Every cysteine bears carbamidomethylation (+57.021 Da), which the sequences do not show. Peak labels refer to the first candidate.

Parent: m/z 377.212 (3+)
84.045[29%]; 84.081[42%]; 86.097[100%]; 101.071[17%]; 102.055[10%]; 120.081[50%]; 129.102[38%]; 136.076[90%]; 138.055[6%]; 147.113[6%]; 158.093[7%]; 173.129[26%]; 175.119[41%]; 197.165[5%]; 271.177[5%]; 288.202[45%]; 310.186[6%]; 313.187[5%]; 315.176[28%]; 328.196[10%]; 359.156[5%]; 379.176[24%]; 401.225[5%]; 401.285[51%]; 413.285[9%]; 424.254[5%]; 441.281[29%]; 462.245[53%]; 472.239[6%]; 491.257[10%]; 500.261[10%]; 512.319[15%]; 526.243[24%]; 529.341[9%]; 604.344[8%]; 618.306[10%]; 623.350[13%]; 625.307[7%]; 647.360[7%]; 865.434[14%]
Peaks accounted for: 175.119 y1 +R, 288.202 y2 +I, 401.285 y3 +L, 529.341 y4 +Q, 472.239 b4, 158.093 y1-NH3, 271.177 y2-NH3, 512.319 y4-NH3, 500.261 y8-NH3++, 359.156 int. KDD, 84.045 E-H2O immonium, 84.081 K-NH3 immonium, 86.097 L/I immonium, 101.071 Q immonium, 102.055 E immonium
Interpretation: LKDDEQLIR
Est. probability: 98%
Calculated monoisotopic mass: 1128.6139 Da
From protein: BTB domain-containing protein (SMACR_02907, A0A8S8ZYY8)
Protein's organism: Sordaria macrospora
Order not fixed by the main ion series: L1-D4
Probable second peptide in the scan: KAQIYFGM[Oxidation]R/3 at m/z 377.20, with 328.196 b3, 379.176 y3, 441.281 b4, 526.243 y4, 604.344 b5

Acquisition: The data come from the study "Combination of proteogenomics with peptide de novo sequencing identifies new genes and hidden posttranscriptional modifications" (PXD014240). Organism: Sordaria macrospora. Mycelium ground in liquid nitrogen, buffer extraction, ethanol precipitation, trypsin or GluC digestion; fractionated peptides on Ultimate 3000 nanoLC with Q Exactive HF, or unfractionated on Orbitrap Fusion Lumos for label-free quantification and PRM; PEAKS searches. Experimental condition: strain: R19027 (wild type); genotype: wild type; genome: PRJNA391581; material: mycelium; time: 7 days; medium: BMM liquid medium; method: trypsin digestion, pH 8. Digestion protease: trypsin.